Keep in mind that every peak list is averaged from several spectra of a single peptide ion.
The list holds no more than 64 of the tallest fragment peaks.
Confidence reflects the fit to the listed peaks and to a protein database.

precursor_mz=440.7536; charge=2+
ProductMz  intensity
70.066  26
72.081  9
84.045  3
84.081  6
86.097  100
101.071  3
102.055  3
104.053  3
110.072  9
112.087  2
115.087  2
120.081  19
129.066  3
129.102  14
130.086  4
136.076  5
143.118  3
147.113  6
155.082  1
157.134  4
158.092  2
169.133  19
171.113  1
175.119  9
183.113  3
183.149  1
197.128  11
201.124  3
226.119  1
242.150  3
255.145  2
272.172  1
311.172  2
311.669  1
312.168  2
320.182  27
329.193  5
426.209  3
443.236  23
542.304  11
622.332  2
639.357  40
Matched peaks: [(70.066, "imm(P)"), (72.081, "imm(V)"), (86.097, "imm(L/I)"), (101.071, "a(2)"), (112.087, "imm(R-NH3)"), (129.066, "b(2)"), (143.118, "int. GL-CO"), (155.082, "int. GP"), (158.092, "y(1)-NH3"), (169.133, "int. PV-CO"), (171.113, "int. GL"), (175.119, "y(1)"), (197.128, "int. PV"), (242.150, "b(3)"), (255.145, "y(2)-NH3"), (272.172, "y(2)"), (311.172, "int. PVN"), (311.669, "y(6)-NH3^2+"), (312.168, "y(3)-NH3"), (320.182, "y(6)^2+"), (329.193, "y(3)"), (426.209, "y(4)-NH3"), (443.236, "y(4)"), (542.304, "y(5)"), (622.332, "y(6)-NH3"), (639.357, "y(6)")]
Possible peptides:
1. AGLPVNGPR | secure
Modified residues: none
Explained intensity: 79%
Bond coverage: 7 of 8
Protein's organism: Escherichia coli
Order not fixed by the main ion series: A1-G2

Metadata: The specimen is from Escherichia coli. Fragmented using HCD.